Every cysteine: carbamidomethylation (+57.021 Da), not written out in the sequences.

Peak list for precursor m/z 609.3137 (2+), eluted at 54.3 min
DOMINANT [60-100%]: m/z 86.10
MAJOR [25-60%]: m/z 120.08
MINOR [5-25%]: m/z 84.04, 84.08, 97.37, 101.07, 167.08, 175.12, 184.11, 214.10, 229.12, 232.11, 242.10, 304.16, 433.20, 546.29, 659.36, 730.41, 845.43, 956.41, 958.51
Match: QMLDAIIEER
Reliability: 0.99
Mods: none
Elemental formula: C51H88N14O18S
Precursor error: +0.6 ppm
Bonds covered: 8 of 9
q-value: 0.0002
Taxon: Escherichia coli
Measured neutral mass: 1216.613 Da
Stretches of unproven order: Q1-M2
Peak annotations: 175.12 y1 +R, 304.16 y2 +E, 433.20 y3 +E, 546.29 y4 +I, 659.36 y5 +I, 730.41 y6 +A, 845.43 y7 +D, 958.51 y8 +L, 242.10 b2-H2O, 101.07 a1, 232.11 a2, 229.12 internal LD, 84.04 imm E-H2O, 86.10 imm L/I

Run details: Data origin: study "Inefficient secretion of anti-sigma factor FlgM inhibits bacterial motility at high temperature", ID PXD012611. The sample derives from Escherichia coli. Experimental condition: run type: fraction series; material: cells; pool: peptides of all growth temperatures (37°C and 42°C); extract: high pH reversed-phase peptide fraction. Proteolysis was carried out with trypsin. Instrument of acquisition: Q Exactive.